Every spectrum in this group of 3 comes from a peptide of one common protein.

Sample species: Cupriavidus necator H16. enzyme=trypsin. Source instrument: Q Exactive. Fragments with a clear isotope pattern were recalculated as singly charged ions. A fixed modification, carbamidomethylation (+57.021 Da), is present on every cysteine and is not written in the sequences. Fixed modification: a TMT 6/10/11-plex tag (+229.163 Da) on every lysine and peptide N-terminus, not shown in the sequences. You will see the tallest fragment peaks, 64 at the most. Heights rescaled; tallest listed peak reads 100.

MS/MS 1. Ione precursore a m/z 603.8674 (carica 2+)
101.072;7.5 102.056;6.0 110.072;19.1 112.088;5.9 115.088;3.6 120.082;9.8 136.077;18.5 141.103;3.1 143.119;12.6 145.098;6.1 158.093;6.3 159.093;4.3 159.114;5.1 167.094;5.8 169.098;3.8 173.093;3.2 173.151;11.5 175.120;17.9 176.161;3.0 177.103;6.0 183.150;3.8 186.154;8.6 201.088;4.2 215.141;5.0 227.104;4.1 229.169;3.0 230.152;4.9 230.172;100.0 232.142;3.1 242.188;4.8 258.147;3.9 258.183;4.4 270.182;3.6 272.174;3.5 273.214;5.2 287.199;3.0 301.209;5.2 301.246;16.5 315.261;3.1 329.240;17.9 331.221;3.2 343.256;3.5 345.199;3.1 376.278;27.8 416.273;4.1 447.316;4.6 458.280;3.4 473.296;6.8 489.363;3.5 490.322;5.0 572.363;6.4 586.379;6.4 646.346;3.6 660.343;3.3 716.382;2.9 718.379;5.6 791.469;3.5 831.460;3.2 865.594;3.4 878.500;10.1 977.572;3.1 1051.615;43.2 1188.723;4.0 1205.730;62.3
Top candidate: VSGGGMLK [0.95]
Labelled peaks:
  230.172 tag ion
  301.246 a1
  329.240 b1
  376.278 y1
  416.273 b2
  473.296 b3
  489.363 y2
  718.379 b6
  791.469 y6
  831.460 b7
  878.500 y7

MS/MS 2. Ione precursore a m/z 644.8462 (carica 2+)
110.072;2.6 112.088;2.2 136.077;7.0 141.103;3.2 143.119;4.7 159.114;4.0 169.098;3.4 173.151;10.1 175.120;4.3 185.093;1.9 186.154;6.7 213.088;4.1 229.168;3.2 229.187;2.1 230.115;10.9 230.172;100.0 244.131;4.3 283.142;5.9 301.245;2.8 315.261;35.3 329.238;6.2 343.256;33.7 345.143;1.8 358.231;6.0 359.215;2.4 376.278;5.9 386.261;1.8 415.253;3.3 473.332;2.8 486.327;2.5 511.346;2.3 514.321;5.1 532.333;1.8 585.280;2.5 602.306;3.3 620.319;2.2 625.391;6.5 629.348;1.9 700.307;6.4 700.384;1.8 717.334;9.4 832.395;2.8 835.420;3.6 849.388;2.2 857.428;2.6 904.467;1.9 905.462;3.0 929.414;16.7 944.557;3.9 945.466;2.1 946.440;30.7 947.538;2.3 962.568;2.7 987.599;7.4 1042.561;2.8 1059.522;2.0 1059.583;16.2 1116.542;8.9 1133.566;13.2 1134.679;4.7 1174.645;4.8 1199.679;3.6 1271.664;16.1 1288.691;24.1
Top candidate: IPANYRDPN [0.99]
Labelled peaks:
  112.088 imm R-NH3
  136.077 imm Y
  213.088 y2-NH3
  230.115 y2
  230.172 tag ion
  283.142 internal PAN
  315.261 a1
  343.256 b1
  345.143 y3
  511.346 b3
  602.306 internal PANYR
  625.391 b4
  717.334 internal PANYRD
  849.388 y7
  929.414 y8-NH3
  944.557 b6
  946.440 y8
  1042.561 b7-NH3
  1059.583 b7
  1288.691 p

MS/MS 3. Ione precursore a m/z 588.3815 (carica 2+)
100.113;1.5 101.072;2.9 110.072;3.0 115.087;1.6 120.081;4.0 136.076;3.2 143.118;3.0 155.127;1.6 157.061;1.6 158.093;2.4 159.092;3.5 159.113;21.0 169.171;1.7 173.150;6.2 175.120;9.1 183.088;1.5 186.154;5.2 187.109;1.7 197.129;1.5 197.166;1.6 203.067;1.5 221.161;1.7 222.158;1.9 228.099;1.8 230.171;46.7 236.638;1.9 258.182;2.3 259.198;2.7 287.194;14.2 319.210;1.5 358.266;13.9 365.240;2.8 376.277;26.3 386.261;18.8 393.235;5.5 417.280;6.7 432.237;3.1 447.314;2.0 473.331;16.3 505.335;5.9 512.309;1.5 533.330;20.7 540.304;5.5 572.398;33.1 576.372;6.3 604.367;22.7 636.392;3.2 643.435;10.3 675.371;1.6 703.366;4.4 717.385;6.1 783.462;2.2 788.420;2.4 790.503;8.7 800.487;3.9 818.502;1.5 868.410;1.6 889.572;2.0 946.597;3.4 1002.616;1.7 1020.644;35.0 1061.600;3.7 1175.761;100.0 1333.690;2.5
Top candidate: GVFAPVK [0.95]
Labelled peaks:
  120.081 imm F
  230.171 tag ion
  259.198 a1
  287.194 b1
  358.266 a2
  376.277 y1
  386.261 b2
  505.335 a3
  533.330 b3
  572.398 y3
  576.372 a4
  604.367 b4
  643.435 y4
  790.503 y5
  800.487 b6
  889.572 y6
  1175.761 p

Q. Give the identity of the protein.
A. ABC-type transporter, periplasmic component: FeTfamily (H16_A0759, Q0KDL4).

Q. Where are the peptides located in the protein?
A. GVFAPVK (98-104), IPANYRDPN (112-120), VSGGGMLK (261-268).

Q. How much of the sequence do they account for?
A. Of 345 residues, they cover 24 (7%).